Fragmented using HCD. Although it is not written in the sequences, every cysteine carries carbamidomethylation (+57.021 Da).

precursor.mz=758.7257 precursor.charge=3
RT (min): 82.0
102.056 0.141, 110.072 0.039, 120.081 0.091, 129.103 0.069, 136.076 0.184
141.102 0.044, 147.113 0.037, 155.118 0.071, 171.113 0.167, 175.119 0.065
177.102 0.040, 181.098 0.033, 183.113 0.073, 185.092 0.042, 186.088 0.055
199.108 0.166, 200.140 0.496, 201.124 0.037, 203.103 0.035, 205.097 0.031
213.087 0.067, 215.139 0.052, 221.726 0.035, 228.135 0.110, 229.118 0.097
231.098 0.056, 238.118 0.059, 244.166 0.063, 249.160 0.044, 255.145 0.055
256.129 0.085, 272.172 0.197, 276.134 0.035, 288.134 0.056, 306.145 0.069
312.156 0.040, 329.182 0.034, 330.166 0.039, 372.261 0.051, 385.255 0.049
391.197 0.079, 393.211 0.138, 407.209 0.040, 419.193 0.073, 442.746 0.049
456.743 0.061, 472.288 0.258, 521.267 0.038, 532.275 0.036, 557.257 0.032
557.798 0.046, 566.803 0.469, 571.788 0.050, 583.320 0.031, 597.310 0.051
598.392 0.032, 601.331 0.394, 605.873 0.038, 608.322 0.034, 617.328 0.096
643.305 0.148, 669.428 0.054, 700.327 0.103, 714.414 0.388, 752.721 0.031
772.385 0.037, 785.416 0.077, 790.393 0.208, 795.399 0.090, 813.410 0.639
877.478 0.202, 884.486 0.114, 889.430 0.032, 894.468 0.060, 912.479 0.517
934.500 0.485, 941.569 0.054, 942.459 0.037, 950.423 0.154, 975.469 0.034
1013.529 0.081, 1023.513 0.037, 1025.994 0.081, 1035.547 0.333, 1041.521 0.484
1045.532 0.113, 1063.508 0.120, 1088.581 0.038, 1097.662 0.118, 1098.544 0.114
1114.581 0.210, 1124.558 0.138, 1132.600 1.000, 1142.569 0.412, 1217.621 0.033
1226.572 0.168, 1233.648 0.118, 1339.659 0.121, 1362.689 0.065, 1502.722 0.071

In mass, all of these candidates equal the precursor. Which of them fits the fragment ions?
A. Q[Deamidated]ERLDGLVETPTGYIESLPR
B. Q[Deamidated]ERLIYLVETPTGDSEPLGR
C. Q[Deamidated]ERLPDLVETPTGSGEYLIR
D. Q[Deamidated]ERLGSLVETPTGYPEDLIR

Candidate A. b and y ions matched in the spectrum: 24 for A, 1 for B, 3 for C and 9 for D.

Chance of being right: 0.99
What each peak is:
m/z 1132.600: y10
m/z 813.410: b7
m/z 912.479: b8
m/z 934.500: y8
m/z 1041.521: b9
m/z 566.803: y10(2+)
m/z 1142.569: b10
m/z 601.331: y5
m/z 714.414: y6
m/z 1035.547: y9
m/z 472.288: y4
m/z 1114.581: y10-18
m/z 877.478: y7
m/z 272.172: y2
m/z 136.076: Imm-Y
m/z 171.113: int GL
m/z 199.108: int TP
m/z 643.305: b5
m/z 102.056: a1
m/z 1124.558: b10-18
m/z 1233.648: y11
m/z 884.486: a8
m/z 228.135: y4-17(2+)
m/z 700.327: b6
m/z 229.118: int LD
m/z 617.328: y11(2+)
m/z 795.399: b7-18
m/z 256.129: b4-17(2+)
m/z 1013.529: a9
m/z 785.416: a7
m/z 419.193: int PTGY
m/z 183.113: int SL-18
m/z 1362.689: y12
m/z 175.119: y1
m/z 456.743: b8(2+)
m/z 894.468: b8-18
m/z 231.098: a2
m/z 255.145: y2-17
m/z 571.788: b10(2+)
m/z 385.255: y3
m/z 557.798: y10-18(2+)
m/z 312.156: int VET-18
m/z 407.209: b7(2+)
m/z 330.166: int VET
m/z 521.267: b9(2+)
m/z 1023.513: b9-18
m/z 201.124: int SL
m/z 532.275: int PTGYI
m/z 608.322: y11-18(2+)
m/z 181.098: int TP-18
m/z 583.320: y5-18
m/z 752.721: prec-18(3+)